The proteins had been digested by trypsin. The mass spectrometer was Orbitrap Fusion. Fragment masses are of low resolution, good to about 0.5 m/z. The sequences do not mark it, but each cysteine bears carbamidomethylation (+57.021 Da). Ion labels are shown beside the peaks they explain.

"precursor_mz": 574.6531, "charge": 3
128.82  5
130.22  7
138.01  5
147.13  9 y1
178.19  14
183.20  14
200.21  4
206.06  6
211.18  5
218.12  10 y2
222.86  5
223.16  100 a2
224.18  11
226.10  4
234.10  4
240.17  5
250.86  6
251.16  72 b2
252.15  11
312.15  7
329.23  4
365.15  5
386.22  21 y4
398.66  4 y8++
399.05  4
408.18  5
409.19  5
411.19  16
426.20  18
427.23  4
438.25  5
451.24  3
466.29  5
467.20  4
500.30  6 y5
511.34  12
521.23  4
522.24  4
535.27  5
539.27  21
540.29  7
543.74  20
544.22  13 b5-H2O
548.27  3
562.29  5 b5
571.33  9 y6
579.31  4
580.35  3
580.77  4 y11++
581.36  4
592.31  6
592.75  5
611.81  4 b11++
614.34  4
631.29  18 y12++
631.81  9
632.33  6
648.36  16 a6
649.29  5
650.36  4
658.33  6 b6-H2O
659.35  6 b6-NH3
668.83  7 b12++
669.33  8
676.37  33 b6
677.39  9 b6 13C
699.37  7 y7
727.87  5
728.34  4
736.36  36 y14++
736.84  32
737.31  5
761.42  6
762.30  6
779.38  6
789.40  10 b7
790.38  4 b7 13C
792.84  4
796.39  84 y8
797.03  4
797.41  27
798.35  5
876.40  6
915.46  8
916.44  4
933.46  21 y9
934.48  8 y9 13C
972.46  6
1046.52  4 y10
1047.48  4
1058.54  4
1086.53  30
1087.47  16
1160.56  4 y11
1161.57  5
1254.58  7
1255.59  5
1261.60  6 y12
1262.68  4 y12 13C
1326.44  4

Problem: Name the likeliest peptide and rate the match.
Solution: HLPLTNIHPQANPAAK, probability 0.99

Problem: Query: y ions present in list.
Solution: y1, y2, y4, y5, y6, y7, y8, y9, y10, y11, y12 and y14.

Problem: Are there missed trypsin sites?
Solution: Missed cleavages: none.

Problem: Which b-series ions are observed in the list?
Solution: b2, b5, b6, b7, b11 and b12.

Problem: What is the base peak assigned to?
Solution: m/z 223.16 is identified as a2, representing the first 2 residues (HL), charge 1+, minus CO.